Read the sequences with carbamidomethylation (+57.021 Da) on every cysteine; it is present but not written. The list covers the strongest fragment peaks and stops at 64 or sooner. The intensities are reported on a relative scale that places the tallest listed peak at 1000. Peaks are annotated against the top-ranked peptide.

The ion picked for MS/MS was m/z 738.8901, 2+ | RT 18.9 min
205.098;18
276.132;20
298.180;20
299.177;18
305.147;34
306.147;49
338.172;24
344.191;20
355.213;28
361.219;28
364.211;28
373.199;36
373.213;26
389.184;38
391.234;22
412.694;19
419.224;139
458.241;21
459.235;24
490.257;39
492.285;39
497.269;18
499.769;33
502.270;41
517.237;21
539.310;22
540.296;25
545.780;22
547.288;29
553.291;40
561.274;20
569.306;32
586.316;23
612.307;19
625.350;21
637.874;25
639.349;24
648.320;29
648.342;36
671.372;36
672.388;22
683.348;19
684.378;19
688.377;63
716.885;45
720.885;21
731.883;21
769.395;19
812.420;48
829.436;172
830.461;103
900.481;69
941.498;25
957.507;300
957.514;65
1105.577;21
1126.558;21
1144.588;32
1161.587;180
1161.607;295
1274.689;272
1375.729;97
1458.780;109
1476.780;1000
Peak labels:
| m/z | ion |
|---|---|
| 419.224 | y4 |
| 490.257 | y5 +A |
| 829.436 | y8 +PNK |
| 900.481 | y9 +A |
| 957.514 | y10 +G |
| 1161.607 | y12 +GF |
| 1274.689 | y13 +I |
| 1375.729 | y14 +T |
| 688.377 | y14^2+ |
| 373.213 | b4 |
| 648.342 | b7 +FGA |
| 344.191 | y3-18 |
| 812.420 | y8-17 |
| 1144.588 | y12-17 |
| 298.180 | b3-18 |
| 502.270 | b5-18 |
| 1476.780 | prec |
| 569.306 | internal-PNKAGT |
Potential peptides:
#1 TTIGFGAPNKAGTNK: 99%
PTMs: none | Chemical formula: C64H105N19O21 | Calculated mass: 1475.7732 Da | Share of listed intensity explained: 58% | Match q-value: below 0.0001 | Observed mass: 1475.766 Da | Residues whose order the peaks leave open: P8-K10, G12-K15

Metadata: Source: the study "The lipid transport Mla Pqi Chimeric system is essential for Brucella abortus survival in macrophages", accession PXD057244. Sample origin: Brucella abortus. Conditions of this sample: material: cell lysate; extract: Strep-tag affinity pull-down of MpcA (MagStrep XT beads). The peptides result from digestion with trypsin. Acquisition was done on timsTOF Pro.